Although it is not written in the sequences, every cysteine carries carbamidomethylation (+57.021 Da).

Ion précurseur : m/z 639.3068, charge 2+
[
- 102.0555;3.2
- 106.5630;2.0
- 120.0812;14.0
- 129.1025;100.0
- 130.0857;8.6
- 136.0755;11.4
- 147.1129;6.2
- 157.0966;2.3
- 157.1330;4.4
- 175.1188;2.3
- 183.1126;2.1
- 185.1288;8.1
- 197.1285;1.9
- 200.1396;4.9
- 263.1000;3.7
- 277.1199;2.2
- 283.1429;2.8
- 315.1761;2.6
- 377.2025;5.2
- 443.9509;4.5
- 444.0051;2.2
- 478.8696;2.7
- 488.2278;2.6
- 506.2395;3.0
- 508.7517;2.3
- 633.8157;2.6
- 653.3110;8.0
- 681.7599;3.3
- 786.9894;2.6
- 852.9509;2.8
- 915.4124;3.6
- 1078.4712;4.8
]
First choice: AKYFDFETEK - almost certain
Mods: none | Molecular formula: C60H84N12O19 | Calculated mass: 1276.5976 Da | Error: +1.2 ppm | Explained intensity: 76% | Source protein: Putative sugar transporter subunit: ATP-binding component of ABC superfamily transporter (ycjV, A0A0B7H0P6) | Neutral mass: 1276.599 Da
Peak annotations:
y1 +K	147.1129
y3 +TE	377.2025
y4 +E	506.2395
y5 +F	653.3110
y7 +FD	915.4124
y8 +Y	1078.4712
b2 +AK	200.1396
y1-H2O	129.1025
y1-NH3	130.0857
y4-H2O	488.2278
b2-NH3	183.1126
imm. E	102.0555
imm. F	120.0812
imm. Y	136.0755

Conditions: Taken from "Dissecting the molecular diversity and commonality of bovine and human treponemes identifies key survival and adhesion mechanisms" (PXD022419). Sample conditions: material: cell pellet. The sample was digested using trypsin. Spectra were acquired on Q Exactive.